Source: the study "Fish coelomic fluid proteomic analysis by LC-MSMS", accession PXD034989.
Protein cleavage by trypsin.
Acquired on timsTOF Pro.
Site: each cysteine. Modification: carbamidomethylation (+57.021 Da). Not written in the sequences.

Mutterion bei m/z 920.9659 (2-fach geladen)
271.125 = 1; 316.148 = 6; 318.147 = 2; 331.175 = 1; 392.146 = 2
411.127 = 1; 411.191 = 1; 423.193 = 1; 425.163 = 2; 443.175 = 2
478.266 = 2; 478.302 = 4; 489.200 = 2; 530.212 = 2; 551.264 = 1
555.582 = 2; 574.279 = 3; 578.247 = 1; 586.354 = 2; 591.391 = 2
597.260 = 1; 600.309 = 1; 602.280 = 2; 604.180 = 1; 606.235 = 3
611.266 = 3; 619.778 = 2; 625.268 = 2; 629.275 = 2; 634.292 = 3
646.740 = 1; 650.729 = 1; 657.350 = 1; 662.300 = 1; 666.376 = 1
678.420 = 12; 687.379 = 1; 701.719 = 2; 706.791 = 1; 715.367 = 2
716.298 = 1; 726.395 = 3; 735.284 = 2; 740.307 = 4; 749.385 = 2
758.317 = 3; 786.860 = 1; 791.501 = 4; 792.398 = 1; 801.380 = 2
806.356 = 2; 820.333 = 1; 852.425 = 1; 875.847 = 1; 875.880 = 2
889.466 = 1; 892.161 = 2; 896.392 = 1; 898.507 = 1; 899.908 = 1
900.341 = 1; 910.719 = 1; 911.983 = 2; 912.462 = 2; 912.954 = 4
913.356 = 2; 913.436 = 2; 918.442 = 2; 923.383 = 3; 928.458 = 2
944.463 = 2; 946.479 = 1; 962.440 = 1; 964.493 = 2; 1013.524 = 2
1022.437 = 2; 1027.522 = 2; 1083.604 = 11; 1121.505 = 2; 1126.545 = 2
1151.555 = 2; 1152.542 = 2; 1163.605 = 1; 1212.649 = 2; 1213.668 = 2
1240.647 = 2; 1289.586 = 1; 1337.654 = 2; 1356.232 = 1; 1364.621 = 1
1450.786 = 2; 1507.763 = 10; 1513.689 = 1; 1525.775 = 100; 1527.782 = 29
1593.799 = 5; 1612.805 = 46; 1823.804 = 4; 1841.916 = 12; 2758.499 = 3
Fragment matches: {"y4": 478.30, "y5": 591.39, "y6": 678.42, "y7": 791.50, "y9": 1083.60, "y10": 1212.65, "y11^2": 657.35, "y13": 1525.78, "y14": 1612.81, "b3": 316.15, "b6": 629.28, "b7": 758.32, "y13-H2O": 1507.76, "b6-H2O": 611.27, "b7-H2O": 740.31, "PDTE internal": 443.18, "PDTEY internal": 606.24, "PDTEYE internal": 735.28}
ID: DLSPDTEYEISLFALK - 99%
Error: +1.6 ppm | Explained intensity: 54% | Cleavages seen: 9 of 15 | Measured neutral mass: 1839.917 Da